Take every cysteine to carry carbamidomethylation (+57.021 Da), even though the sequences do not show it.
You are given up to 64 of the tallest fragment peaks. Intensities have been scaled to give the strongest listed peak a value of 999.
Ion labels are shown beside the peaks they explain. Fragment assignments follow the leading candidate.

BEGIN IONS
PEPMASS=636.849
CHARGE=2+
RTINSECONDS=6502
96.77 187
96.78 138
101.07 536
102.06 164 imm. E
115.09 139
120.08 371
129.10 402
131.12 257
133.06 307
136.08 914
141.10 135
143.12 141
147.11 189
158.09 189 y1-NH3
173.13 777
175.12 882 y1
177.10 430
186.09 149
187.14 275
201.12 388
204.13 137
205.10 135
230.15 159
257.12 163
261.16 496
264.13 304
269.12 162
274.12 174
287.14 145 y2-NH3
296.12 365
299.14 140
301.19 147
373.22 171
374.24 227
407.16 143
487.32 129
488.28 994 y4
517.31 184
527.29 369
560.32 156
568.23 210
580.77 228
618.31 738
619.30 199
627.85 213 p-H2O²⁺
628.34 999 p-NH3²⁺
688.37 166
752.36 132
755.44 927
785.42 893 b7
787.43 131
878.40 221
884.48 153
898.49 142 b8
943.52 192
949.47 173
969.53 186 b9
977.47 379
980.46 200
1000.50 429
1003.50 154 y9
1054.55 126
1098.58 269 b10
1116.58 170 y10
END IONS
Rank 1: RLELASDLAER, near certain, 99%
Calculated mass: 1271.6834 Da
Intensity explained: 28%
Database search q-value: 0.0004
Measured neutral mass: 1271.683 Da
Stretches of unproven order: E3-D7

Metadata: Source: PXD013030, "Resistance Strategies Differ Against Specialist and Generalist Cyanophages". Conditions of this sample: organism: Synechococcus; treatment: cyanophage infection. The digestion used trypsin. Acquired on Q Exactive with HCD.